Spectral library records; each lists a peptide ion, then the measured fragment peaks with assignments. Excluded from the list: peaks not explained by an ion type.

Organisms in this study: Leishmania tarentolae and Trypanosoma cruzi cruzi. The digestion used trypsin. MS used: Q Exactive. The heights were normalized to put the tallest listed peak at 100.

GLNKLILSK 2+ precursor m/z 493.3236
84.081 46 imm(K-NH3)
86.097 57 imm(L/I)
87.056 25 imm(N)
101.108 5 imm(K)
129.102 53 y1-H2O
130.086 21 y1-NH3
143.118 100 a2
147.113 38 y1
171.113 27 b2
198.124 4 b4-H2O++
199.180 3 int LI-CO
216.134 12 y2-H2O
227.176 5 int LI
228.134 2 int LN
234.145 47 y2
243.145 13 int NK
285.156 5 b3
329.219 2 y3-H2O
347.228 19 y3
355.267 2 int KLI
356.228 5 int LNK
395.237 2 b4-H2O
396.225 3 b4-NH3
413.251 4 b4
460.312 13 y4
468.352 3 int KLIL
469.311 6 int LNKL
508.325 4 b5-H2O
526.335 12 b5
573.396 19 y5
611.421 2 a6
622.396 3 b6-NH3
639.418 13 b6
701.490 10 y6
724.505 3 a7
752.501 6 b7
797.530 2 y7-H2O
798.511 2 y7-NH3
815.534 17 y7
839.538 2 b8
Confidence: 99%